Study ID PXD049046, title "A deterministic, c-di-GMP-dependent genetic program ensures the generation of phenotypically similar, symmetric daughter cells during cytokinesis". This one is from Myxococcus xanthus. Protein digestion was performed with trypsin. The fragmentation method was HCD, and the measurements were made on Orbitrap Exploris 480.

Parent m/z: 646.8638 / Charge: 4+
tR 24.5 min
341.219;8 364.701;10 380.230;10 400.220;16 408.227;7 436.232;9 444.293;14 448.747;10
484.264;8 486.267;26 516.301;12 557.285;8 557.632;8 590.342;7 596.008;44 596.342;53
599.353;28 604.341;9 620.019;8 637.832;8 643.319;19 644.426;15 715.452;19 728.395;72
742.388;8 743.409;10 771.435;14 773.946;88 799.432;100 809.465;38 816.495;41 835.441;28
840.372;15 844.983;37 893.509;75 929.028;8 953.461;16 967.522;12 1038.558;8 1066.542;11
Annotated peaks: 444.29 -> y4, 715.45 -> y7 +ASI, 816.50 -> y8 +T, 773.95 -> y15^2, 516.30 -> y15^3, 809.47 -> y16^2 +A, 844.98 -> y17^2 +A, 893.51 -> y18^2 +P, 596.01 -> y18^3, 929.03 -> y19^2 +A, 486.27 -> b4, 599.35 -> b5 +L, 728.40 -> b6 +E, 364.70 -> b6^2, 799.43 -> b7 +A, 400.22 -> b7^2, 448.75 -> b8^2 +P, 967.52 -> b9 +A, 484.26 -> b9^2, 1038.56 -> b10 +A, 835.44 -> b16^2, 771.44 -> a7, 596.34 -> y18^3 13C
Best hit: RTLDLEAPAAPGRPSHVTASIGLVR
How sure: probable
Calculated monoisotopic mass: 2583.4245 Da
Precursor mass error: +0.6 ppm
Bond coverage: 11 of 24
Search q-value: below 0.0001
Organism: Myxococcus xanthus